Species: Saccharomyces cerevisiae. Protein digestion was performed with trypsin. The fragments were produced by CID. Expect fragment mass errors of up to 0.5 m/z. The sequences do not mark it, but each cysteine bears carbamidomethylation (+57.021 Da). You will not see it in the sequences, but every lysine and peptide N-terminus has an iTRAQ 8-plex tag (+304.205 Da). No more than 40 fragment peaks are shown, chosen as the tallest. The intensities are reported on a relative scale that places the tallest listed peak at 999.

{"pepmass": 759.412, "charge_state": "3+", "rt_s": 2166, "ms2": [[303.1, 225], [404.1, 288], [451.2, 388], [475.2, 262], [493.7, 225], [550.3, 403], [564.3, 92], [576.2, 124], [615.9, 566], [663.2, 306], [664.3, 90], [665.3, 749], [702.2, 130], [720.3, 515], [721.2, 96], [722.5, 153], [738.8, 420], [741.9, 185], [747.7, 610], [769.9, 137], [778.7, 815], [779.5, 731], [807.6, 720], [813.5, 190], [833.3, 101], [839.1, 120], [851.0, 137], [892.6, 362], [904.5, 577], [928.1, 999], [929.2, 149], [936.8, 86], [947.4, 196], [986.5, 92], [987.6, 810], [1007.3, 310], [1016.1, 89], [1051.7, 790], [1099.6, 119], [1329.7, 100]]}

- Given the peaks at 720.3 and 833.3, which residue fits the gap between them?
  Measured gap 113.0 versus residue mass 113.1: a match to leucine or isoleucine (L/I).

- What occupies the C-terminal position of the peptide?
  Arginine, written R.

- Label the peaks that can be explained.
  303.1 = y3 +GAR, 404.1 = y4 +T, 475.2 = y5 +A, 576.2 = y6 +T, 663.2 = y7 +S, 720.3 = y8 +G, 833.3 = y9 +I, 947.4 = y10 +N, 986.5 = b6, 493.7 = b6++, 1099.6 = b7 +L, 1329.7 = b9 +MV, 665.3 = b9++, 722.5 = b10++ +N, 778.7 = b11++ +I, 807.6 = b12++ +G, 851.0 = b13++ +S, 936.8 = b15++ +TA, 987.6 = b16++ +T, 1016.1 = b17++ +G, 1051.7 = b18++ +A, 702.2 = y8-H2O, 769.9 = b11-H2O++, 892.6 = b14-H2O++, 928.1 = b15-H2O++, 664.3 = y7 isotope, 721.2 = y8 isotope

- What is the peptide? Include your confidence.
  LEPNEVLMVNIGSTATGAR (99%)

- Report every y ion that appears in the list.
  y3, y4, y5, y6, y7, y8, y9 and y10.

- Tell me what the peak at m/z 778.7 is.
  Assignment for m/z 778.7: b11++, i.e. the first 11 residues (LEPNEVLMVNI), charge 2+.

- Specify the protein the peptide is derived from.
  Eukaryotic translation initiation factor 2 subunit gamma (GCD11, P32481), residues 456 to 474.

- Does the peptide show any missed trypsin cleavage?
  Zero missed sites.